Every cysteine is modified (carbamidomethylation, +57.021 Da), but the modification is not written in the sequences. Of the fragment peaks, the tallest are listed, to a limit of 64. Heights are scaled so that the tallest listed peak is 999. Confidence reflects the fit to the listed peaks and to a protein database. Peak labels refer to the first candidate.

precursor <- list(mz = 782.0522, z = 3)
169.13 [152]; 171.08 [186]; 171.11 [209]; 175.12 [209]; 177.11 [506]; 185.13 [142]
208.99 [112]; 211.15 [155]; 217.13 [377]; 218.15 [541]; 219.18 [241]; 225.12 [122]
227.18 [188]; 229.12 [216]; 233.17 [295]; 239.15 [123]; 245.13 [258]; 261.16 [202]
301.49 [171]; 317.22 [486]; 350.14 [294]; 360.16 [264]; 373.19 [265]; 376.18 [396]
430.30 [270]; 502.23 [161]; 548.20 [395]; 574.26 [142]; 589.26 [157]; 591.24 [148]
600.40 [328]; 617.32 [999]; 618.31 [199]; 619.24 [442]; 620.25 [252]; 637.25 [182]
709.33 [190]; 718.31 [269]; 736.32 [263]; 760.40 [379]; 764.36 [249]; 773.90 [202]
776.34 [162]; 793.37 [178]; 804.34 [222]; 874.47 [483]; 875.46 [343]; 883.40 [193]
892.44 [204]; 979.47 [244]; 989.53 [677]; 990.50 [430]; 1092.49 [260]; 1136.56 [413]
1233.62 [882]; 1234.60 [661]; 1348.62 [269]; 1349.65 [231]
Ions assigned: 218.15 [y2 +AK]; 317.22 [y3 +V]; 430.30 [y4 +I]; 600.40 [y6 +GL]; 874.47 [y8 +NC]; 989.53 [y9 +D]; 1136.56 [y10 +F]; 1233.62 [y11 +P]; 617.32 [y11++]; 637.25 [b6]; 736.32 [b7 +V]; 883.40 [b8 +F]; 548.20 [b5-H2O]; 619.24 [b6-H2O]; 718.31 [b7-H2O]; 350.14 [internal SFD]; 360.16 [internal DPF]
What it could be: {"ESSFDAVFLDPFDNCGLIVAK": "99%"}
PTMs: only the fixed ones
Elemental formula: C106H158N24O34S
Matched intensity: 43%
Cleavages seen: 11 of 20
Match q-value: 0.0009
Stretches of unproven order: E1-A6, L9-D10, N14-C15, G16-L17, A20-K21

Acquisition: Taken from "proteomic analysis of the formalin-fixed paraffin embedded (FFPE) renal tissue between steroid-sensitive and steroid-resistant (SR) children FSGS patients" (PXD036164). The sample was obtained from Homo sapiens. Recorded for this sample: material: kidney biopsy, formalin-fixed paraffin-embedded; clinical group: focal segmental glomerulosclerosis (children). Proteolysis was carried out with trypsin. Spectra were acquired by HCD fragmentation; the instrument was Q Exactive HF.